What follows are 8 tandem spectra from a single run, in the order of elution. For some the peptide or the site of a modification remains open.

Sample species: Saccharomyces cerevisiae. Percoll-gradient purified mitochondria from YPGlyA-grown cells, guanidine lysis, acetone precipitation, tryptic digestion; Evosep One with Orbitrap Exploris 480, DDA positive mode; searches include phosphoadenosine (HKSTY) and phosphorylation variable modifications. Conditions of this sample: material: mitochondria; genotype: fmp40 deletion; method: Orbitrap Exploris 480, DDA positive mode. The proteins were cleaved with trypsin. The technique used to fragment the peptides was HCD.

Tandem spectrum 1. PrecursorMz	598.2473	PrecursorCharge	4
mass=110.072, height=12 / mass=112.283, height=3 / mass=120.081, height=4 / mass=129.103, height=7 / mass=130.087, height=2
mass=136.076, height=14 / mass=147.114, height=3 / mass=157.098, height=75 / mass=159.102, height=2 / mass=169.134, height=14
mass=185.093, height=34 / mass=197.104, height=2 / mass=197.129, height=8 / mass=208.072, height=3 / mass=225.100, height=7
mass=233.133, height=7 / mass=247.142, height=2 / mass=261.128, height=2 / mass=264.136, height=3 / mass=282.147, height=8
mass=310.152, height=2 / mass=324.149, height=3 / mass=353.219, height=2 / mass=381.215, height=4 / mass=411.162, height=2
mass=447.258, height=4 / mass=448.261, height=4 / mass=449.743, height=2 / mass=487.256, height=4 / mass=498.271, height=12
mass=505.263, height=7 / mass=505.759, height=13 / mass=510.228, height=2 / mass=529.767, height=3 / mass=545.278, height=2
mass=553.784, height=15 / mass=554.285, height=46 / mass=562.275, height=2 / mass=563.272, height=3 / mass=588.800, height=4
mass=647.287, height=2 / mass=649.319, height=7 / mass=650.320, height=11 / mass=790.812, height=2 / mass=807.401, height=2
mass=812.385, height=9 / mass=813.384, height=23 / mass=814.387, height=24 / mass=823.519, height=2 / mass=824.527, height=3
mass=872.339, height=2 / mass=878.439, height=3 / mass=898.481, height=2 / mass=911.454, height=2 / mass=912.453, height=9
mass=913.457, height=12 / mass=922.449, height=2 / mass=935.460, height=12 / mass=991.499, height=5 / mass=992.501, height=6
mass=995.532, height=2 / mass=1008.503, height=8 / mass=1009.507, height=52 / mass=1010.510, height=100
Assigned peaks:
- y1+ +K, 147.11
- y4+ +PEN, 487.26
- y13++, 790.81
- y14++ +Y, 872.34
- b2+ +SH, 225.10
- b4+ +GE, 411.16
- b5+ +V, 510.23
- b6+ +H, 647.29
- b6++, 324.15
- y1-H2O+, 129.10
- y1-NH3+, 130.09
- a2+, 197.10
- Imm-H, 110.07
- Imm-Y, 136.08
Leading candidate: SHGEVHYYEAEAYDVDPENK with a calcium ion in place of two protons (+37.947 Da); the site is not settled (prob. 0.40)

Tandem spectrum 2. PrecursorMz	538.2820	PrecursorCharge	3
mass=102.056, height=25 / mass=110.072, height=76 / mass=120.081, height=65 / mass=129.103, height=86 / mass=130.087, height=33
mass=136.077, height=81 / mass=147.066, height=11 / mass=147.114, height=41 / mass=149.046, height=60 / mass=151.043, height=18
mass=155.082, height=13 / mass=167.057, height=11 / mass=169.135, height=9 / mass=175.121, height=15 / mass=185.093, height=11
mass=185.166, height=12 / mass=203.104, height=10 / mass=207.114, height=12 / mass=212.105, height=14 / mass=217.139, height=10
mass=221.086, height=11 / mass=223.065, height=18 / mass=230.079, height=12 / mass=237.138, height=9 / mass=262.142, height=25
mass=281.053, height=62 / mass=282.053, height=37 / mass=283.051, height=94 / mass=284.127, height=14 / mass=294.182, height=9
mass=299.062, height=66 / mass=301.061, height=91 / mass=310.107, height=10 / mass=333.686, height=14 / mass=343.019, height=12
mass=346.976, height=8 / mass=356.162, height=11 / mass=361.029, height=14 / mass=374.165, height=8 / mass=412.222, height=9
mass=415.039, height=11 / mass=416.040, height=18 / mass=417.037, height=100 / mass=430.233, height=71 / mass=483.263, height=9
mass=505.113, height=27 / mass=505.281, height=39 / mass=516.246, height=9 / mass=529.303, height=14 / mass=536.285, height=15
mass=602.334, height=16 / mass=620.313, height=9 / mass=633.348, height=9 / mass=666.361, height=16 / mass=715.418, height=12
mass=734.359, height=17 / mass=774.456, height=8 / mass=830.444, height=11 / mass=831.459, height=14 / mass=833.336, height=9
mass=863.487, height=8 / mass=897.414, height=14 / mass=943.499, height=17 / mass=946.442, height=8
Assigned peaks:
- y1+ +K, 147.11
- y2+ +F, 294.18
- y4+ +PN, 505.28
- y5+ +D, 620.31
- y6+ +N, 734.36
- y7+ +Y, 897.41
- b6+, 602.33
- b7+ +I, 715.42
- y1-H2O+, 129.10
- y1-NH3+, 130.09
- Imm-F, 120.08
- Imm-Y, 136.08
Leading candidate: AKGPTFIYNDPNFK at M+1 (prob. 0.98)

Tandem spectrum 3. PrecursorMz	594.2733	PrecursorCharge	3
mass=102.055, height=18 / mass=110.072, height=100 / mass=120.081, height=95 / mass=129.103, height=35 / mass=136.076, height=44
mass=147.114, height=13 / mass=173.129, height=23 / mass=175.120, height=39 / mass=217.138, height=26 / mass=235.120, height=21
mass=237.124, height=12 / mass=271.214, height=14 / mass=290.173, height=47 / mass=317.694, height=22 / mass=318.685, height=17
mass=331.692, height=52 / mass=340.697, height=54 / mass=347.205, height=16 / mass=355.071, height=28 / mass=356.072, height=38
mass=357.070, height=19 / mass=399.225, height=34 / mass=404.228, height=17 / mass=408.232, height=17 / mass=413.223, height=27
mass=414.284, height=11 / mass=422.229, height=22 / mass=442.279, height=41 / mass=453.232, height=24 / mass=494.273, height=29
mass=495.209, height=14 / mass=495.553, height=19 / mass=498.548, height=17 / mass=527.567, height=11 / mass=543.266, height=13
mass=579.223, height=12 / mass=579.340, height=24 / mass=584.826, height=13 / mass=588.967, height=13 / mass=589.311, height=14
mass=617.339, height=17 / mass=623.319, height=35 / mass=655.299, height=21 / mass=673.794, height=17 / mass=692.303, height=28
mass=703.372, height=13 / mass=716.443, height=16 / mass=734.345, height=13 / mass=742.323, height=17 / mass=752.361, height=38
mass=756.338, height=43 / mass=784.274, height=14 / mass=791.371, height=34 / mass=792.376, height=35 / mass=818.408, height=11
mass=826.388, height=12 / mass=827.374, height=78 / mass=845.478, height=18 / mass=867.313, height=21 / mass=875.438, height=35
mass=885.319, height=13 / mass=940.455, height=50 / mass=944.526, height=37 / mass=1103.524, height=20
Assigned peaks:
- y1+ +R, 175.12
- y5+, 543.27
- y8+ +GPE, 826.39
- y13++, 673.79
- y14++ +H, 742.32
- y15+++ +P, 527.57
- b8+, 827.37
- a2+, 173.13
- Imm-E, 102.06
- Imm-H, 110.07
- Imm-Y, 136.08
Leading candidate: SLPHGYDGQGPEHSSGR (prob. 0.80)

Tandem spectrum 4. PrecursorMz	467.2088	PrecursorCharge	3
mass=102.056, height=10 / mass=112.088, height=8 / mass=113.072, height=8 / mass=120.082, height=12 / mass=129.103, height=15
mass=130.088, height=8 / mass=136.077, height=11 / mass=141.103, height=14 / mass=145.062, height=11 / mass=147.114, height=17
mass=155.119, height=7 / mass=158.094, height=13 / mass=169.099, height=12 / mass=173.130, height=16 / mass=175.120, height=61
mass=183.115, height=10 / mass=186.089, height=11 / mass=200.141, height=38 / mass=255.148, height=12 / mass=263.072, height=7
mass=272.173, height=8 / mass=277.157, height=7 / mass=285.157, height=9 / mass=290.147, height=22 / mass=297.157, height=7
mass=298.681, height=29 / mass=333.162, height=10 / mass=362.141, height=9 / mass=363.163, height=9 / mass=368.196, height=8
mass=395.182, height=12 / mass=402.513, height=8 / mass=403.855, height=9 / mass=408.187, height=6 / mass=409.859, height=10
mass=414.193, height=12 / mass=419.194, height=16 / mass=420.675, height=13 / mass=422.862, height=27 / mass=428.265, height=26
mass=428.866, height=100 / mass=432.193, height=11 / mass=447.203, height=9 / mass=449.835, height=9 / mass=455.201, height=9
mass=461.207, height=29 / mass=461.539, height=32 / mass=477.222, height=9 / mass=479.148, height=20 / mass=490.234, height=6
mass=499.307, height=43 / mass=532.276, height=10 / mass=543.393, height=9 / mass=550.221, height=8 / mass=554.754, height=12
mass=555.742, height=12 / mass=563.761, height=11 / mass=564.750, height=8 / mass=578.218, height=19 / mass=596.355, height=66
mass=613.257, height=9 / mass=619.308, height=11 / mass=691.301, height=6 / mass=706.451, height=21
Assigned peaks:
- y1+ +R, 175.12
- y2+ +D, 290.15
- y3+ +E, 419.19
- y4+ +I, 532.28
- y5+ +S, 619.31
- y9++, 563.76
- y10+++ +T, 409.86
- y11+++ +G, 428.87
- y1-NH3+, 158.09
- y9-H2O++, 554.75
- a2+, 145.06
- prec-H2O+++, 461.21
- Imm-E, 102.06
- Imm-R-NH3, 112.09
- prec-H2O+++ isotope, 461.54
Leading candidate: DGTEVLQSIEDR + a calcium ion in place of two protons (+37.947 Da) (site open) (prob. 0.90)

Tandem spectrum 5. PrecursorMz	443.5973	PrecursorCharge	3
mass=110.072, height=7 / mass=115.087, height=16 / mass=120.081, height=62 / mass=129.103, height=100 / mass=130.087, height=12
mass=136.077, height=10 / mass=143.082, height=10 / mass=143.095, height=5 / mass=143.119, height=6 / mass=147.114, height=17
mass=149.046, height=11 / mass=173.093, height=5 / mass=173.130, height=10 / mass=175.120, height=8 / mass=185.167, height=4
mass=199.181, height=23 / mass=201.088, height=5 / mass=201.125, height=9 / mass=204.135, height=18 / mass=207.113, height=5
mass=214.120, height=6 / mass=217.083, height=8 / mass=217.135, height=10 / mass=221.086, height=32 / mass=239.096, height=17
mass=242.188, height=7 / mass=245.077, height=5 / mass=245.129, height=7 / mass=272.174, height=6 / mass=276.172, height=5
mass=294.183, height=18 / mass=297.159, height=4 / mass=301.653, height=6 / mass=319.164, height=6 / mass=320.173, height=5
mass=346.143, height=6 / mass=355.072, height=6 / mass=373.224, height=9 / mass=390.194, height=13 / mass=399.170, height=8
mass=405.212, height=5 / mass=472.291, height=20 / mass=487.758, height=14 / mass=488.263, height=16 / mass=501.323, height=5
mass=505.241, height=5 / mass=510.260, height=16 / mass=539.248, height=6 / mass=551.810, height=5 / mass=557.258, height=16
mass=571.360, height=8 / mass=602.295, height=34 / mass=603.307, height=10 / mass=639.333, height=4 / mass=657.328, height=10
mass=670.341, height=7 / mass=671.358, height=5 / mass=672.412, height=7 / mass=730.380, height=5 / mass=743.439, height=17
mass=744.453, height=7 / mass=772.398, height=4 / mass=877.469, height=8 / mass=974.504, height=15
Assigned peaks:
- y1+ +K, 147.11
- y2+ +G, 204.14
- y3+ +D, 319.16
- y4+ +W, 505.24
- y5+ +P, 602.30
- y5++, 301.65
- y6+ +K, 730.38
- y7+ +F, 877.47
- y8+ +P, 974.50
- y8++, 487.76
- y9++ +K, 551.81
- y1-H2O+, 129.10
- y1-NH3+, 130.09
- a2+, 199.18
- int. KPF, 373.22
- int. PWD, 399.17
- int. KPFK, 501.32
- Imm-F, 120.08
- y8++ isotope, 488.26
Leading candidate: LLKPFKPWDGK (prob. 0.99)

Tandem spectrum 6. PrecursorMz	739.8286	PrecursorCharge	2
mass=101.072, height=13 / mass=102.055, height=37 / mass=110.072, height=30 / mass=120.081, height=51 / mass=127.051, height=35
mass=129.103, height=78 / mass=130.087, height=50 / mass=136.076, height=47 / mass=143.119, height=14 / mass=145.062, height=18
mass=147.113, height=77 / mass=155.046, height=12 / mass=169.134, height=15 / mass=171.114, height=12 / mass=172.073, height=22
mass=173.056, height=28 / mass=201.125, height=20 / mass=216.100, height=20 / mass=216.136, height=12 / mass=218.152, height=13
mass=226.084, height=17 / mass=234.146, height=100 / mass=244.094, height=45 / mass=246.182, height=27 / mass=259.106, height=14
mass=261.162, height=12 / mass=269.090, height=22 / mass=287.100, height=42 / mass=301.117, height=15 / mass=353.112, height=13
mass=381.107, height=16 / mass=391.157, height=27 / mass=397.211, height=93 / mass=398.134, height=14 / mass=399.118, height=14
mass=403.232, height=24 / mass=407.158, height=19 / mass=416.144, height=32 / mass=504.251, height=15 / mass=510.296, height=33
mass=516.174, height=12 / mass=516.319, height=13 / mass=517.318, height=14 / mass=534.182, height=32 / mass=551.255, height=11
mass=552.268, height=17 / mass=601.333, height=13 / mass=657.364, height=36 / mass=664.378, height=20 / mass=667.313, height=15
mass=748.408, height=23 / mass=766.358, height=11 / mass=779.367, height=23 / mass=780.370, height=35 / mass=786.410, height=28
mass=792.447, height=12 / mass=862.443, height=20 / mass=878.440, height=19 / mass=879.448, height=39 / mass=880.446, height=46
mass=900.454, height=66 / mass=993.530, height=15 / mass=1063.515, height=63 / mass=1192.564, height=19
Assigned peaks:
- y1+ +K, 147.11
- y2+ +S, 234.15
- y3+ +Y, 397.21
- y4+ +L, 510.30
- y5+ +F, 657.36
- y6+ +E, 786.41
- y7+ +N, 900.45
- y8+ +Y, 1063.52
- y9+ +E, 1192.56
- b2+ +N(deam)G, 173.06
- b3+ +N, 287.10
- b4+ +E, 416.14
- y1-H2O+, 129.10
- y1-NH3+, 130.09
- y2-H2O+, 216.14
- b2-H2O+, 155.05
- b3-H2O+, 269.09
- b4-H2O+, 398.13
- b4-NH3+, 399.12
- a2+, 145.06
- a3+, 259.11
- int. GN, 172.07
- int. NE-CO, 216.10
- int. NE-H2O, 226.08
- int. NE, 244.09
- int. FL, 261.16
- int. GNE, 301.12
- int. NEY, 407.16
- int. NEFL, 504.25
- Imm-E, 102.06
- Imm-F, 120.08
- Imm-Y, 136.08
Leading candidate: N(deam)GNEYNEFLYSK (prob. 0.80) or NGN(deam)EYNEFLYSK (prob. 0.20)
The site of the modification is ambiguous.

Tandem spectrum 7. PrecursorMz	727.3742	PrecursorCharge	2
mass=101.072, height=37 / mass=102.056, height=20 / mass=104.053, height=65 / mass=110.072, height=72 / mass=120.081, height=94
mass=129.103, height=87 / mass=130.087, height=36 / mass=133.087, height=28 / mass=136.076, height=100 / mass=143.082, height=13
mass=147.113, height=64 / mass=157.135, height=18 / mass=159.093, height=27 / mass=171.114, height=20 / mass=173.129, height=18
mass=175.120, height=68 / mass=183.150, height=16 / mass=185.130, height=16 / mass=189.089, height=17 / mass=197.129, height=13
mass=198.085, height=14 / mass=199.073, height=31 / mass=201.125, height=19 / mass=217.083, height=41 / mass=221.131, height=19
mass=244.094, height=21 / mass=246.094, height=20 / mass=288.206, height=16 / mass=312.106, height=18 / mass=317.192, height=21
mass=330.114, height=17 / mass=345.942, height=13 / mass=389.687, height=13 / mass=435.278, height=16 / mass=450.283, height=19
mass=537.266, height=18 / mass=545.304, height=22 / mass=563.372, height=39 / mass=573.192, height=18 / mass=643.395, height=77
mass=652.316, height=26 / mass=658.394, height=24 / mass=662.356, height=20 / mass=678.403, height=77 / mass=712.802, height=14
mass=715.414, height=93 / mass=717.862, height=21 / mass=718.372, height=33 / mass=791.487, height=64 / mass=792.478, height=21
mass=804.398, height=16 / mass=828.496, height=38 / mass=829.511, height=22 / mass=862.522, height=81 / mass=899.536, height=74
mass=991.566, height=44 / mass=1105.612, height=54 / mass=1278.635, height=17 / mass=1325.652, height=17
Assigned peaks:
- y1+ +K, 147.11
- y3+ +FR, 450.28
- y4+ +I, 563.37
- y5+ +D, 678.40
- y6+ +L, 791.49
- y7+ +A, 862.52
- y8+ +E, 991.57
- y9+ +N, 1105.61
- y11++ +SM, 662.36
- b2+ +ES, 217.08
- y1-H2O+, 129.10
- y1-NH3+, 130.09
- b2-H2O+, 199.07
- b3-H2O+, 330.11
- b5-H2O+, 573.19
- a1+, 102.06
- a2+, 189.09
- prec-H2O++, 717.86
- Imm-M, 104.05
- Imm-F, 120.08
Leading candidate: ESMNEALDIFRK at M+1 (prob. 0.90)

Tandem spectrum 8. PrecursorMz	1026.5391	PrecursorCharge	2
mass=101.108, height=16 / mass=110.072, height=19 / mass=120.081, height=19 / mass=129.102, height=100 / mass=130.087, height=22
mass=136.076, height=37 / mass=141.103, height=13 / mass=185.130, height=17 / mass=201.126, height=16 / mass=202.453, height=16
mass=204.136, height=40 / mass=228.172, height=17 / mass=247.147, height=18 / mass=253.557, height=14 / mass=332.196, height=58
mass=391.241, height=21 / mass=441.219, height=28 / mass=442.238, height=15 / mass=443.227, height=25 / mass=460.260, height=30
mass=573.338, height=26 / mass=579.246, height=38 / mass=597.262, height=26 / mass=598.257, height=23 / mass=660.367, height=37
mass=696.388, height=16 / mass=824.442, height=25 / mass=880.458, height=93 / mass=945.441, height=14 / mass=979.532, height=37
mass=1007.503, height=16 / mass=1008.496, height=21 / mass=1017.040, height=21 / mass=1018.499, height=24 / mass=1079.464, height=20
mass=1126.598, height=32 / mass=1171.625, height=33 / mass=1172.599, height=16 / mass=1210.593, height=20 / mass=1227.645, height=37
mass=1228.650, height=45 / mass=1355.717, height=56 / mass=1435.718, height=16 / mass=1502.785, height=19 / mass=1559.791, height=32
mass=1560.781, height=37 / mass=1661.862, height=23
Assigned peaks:
- y2+ +GK, 204.14
- y4+ +GA, 332.20
- y5+ +Q, 460.26
- y6+ +L, 573.34
- y7+ +S, 660.37
- y9+ +GY, 880.46
- y10+ +V, 979.53
- y11+ +F, 1126.60
- y12+ +T, 1227.65
- y14+ +GA, 1355.72
- y15+ +F, 1502.79
- y16+ +G, 1559.79
- b2+ +KV, 228.17
- b3+ +Y, 391.24
- b6+ +TGF, 696.39
- b8+ +GA, 824.44
- b11+ +TFV, 1171.63
- b12+ +G, 1228.65
- y1-H2O+, 129.10
- y1-NH3+, 130.09
- y5-NH3+, 443.23
- a1+, 101.11
- prec-H2O++, 1017.04
- int. SL, 201.13
- int. FV, 247.15
- Imm-F, 120.08
- Imm-Y, 136.08
- y16+ isotope, 1560.78
Leading candidate: KVYTGFGATFVGYSLQGAGK at M+1 (prob. 0.99)